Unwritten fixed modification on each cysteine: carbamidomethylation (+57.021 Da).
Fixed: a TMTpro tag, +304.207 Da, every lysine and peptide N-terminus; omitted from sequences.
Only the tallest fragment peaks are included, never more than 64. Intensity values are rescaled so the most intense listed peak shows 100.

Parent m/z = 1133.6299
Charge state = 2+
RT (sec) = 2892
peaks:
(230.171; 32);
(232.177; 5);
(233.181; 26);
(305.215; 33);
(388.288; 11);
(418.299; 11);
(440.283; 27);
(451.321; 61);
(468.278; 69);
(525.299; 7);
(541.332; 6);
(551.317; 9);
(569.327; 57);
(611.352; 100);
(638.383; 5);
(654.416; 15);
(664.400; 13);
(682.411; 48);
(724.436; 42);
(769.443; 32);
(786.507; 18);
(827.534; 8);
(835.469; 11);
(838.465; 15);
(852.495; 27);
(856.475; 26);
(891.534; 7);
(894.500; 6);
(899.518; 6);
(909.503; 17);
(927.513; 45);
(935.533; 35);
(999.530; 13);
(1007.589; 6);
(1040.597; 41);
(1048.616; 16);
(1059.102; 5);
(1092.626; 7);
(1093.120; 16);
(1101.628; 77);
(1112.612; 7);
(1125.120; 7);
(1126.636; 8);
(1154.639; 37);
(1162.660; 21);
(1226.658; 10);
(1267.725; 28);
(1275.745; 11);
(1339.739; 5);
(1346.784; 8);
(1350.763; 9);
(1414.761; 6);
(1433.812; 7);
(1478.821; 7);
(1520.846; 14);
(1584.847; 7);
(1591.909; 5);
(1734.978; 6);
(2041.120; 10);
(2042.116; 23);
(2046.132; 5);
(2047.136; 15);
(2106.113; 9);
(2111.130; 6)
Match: YTISSALNLM(+15.99)QICK (very high, 99%)
Modifications: oxidation on M10 | Elemental formula: C87[13C]14H170N20[15N]4O29S2 | From protein: Ribonuclease P protein subunit p30 (RPP30, P78346) | Measured neutral mass: 2265.245 Da | Residues whose order the peaks leave open: none
Interpreted peaks: 451.321 [y1], 611.352 [y2], 724.436 [y3], 852.495 [y4], 999.530 [y5], 1112.612 [y6], 1226.658 [y7], 1339.739 [y8], 1584.847 [y11], 468.278 [b1], 569.327 [b2], 682.411 [b3], 769.443 [b4], 856.475 [b5], 927.513 [b6], 1040.597 [b7], 1154.639 [b8], 1267.725 [b9], 1414.761 [b10], 835.469 [y4-NH3], 935.533 [y5-CH4SO], 1048.616 [y6-CH4SO], 1162.660 [y7-CH4SO], 1275.745 [y8-CH4SO], 1346.784 [y9-CH4SO], 1433.812 [y10-CH4SO], 1520.846 [y11-CH4SO], 1734.978 [y13-CH4SO], 551.317 [b2-H2O], 664.400 [b3-H2O], 838.465 [b5-H2O], 909.503 [b6-H2O], 1350.763 [b10-CH4SO], 1478.821 [b11-CH4SO], 1591.909 [b12-CH4SO], 440.283 [a1], 541.332 [a2], 654.416 [a3], 899.518 [a6], 1101.628 [parent-CH4SO²⁺], 1125.120 [parent-NH3²⁺], 305.215 [cleaved tag]

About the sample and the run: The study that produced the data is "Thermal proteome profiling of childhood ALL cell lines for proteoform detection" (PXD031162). The sample was sourced from Homo sapiens. Proteins were subjected to digestion with trypsin. Spectra were acquired by HCD fragmentation; the instrument was Q Exactive HF.